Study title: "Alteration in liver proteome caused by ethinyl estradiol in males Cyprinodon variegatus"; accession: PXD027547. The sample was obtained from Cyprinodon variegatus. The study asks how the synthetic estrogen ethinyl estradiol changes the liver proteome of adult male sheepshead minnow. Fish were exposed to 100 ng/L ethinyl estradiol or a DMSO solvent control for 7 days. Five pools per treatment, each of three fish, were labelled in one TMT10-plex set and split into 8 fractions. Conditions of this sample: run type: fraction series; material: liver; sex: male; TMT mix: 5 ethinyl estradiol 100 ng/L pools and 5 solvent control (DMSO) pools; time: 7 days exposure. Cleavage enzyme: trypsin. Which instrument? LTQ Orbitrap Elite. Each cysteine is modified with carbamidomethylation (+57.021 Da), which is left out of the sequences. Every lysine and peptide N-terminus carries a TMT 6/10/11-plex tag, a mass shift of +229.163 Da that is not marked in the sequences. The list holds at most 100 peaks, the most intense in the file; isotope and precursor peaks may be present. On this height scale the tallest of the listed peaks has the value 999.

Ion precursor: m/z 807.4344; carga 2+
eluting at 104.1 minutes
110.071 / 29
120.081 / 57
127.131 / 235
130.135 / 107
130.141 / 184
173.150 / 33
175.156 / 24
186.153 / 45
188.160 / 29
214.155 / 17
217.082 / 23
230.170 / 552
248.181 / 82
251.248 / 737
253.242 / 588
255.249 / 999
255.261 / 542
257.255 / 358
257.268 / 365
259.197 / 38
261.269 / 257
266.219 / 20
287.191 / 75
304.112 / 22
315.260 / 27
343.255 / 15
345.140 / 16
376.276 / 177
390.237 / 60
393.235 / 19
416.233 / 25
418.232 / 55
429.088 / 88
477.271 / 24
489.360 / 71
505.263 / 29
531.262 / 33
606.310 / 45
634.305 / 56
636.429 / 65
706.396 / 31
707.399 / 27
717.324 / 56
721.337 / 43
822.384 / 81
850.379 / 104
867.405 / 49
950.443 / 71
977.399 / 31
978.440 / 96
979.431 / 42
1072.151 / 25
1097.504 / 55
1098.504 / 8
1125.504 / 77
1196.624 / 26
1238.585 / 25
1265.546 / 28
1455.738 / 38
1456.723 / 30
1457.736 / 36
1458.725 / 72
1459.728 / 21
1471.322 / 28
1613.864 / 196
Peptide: GMSESEQFLK, firm
Formula: C65[13C]8H118N14[15N]2O22S | Error: +0.4 ppm | Intensity explained: 35% | Bonds covered: 9 of 9 | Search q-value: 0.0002 | Protein: Methionine aminopeptidase (A0A3Q2G0B5) | Protein positions: 114-123 | Precursor neutral mass: 1612.854 Da | Residues the ladder does not order: none
Peak identities:
immonium F: 120.081
reporter: 127.131
reporter: 130.135
reporter: 130.141
cleaved tag: 230.170
a1: 259.197
b1: 287.191
y1: 376.276
a2: 390.237
b2: 418.232
a3: 477.271
y2: 489.360
b3: 505.263
a4: 606.310
b4: 634.305
y3: 636.429
b5: 721.337
a6: 822.384
b6: 850.379
a7: 950.443
b7: 978.440
a8: 1097.504
a8+i: 1098.504
b8: 1125.504
y8: 1196.624
b9: 1238.585
prec: 1613.864